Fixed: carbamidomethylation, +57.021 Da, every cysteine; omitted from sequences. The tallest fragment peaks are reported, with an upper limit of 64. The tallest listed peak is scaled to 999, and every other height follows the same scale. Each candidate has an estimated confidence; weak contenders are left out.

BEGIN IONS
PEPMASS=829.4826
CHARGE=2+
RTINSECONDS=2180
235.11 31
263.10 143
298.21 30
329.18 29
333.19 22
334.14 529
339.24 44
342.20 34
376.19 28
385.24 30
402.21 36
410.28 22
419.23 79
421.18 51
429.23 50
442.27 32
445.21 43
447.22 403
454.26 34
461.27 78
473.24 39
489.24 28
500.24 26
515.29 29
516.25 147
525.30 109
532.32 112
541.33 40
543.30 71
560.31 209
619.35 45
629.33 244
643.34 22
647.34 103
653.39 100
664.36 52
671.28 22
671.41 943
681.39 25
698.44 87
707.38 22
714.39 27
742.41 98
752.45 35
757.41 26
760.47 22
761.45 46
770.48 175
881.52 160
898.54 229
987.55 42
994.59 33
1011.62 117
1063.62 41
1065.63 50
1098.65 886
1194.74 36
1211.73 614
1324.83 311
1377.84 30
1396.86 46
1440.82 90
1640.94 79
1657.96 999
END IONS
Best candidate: DFALLSLQVPLKDAK [99%]
Formula: C77H128N18O22; Calculated monoisotopic mass: 1656.9451 Da; Precursor error: +3.4 ppm; Explained intensity: 83%; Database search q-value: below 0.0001; Measured neutral mass: 1656.951 Da; Residues whose order the peaks leave open: D1-F2, P10-L11, K12-D13, A14-K15
Identified fragments: 461.27 is y4, 671.41 is y6 +PL, 770.48 is y7 +V, 898.54 is y8 +Q, 1011.62 is y9 +L, 1098.65 is y10 +S, 1211.73 is y11 +L, 1324.83 is y12 +L, 698.44 is y13++ +A, 263.10 is b2 +DF, 334.14 is b3 +A, 447.22 is b4 +L, 560.31 is b5 +L, 647.34 is b6 +S, 987.55 is b9 +LQV, 1440.82 is b13, 653.39 is y6-H2O, 881.52 is y8-NH3, 994.59 is y9-NH3, 1377.84 is y13-H2O, 629.33 is b6-H2O, 742.41 is b7-H2O, 235.11 is a2, 419.23 is a4, 619.35 is a6, 1657.96 is precursor, 329.18 is internal-SLQ, 339.24 is internal-PLK, 442.27 is internal-LSLQ, 525.30 is internal-PLKDA

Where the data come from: The sample originates from Homo sapiens. The digest was prepared with trypsin. MS/MS acquired on maXis.